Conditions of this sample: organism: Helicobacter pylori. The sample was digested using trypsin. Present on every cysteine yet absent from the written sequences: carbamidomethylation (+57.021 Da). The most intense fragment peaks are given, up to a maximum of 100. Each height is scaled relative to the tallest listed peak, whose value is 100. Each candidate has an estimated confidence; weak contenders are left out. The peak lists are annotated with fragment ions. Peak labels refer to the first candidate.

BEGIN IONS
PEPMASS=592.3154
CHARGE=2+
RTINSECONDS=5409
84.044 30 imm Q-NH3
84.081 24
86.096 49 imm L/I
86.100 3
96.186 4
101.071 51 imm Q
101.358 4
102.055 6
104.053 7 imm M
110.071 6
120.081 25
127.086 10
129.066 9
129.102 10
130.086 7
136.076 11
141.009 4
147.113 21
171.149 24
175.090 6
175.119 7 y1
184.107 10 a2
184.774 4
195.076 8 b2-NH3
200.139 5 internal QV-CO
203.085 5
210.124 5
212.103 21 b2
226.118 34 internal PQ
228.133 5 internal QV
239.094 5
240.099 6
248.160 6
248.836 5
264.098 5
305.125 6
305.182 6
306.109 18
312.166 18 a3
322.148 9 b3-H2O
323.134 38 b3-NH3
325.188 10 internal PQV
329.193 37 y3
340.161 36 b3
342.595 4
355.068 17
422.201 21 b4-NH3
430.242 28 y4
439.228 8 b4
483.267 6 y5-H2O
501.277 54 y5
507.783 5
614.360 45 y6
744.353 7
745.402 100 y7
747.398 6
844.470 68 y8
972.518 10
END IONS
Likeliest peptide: NPQVMIATPGR
Assignment confidence: 0.99
Chemical formula: C50H86N16O15S; Calculated monoisotopic mass: 1182.6179 Da; Mass error: -1.4 ppm; Share of listed intensity explained: 71%; Bonds covered: 8 of 10; Protein match: DEAD-box ATP-dependent RNA helicase RhpA (rhpA, O25029); Residues: 137-147; Residues the ladder does not order: N1-P2, P9-G10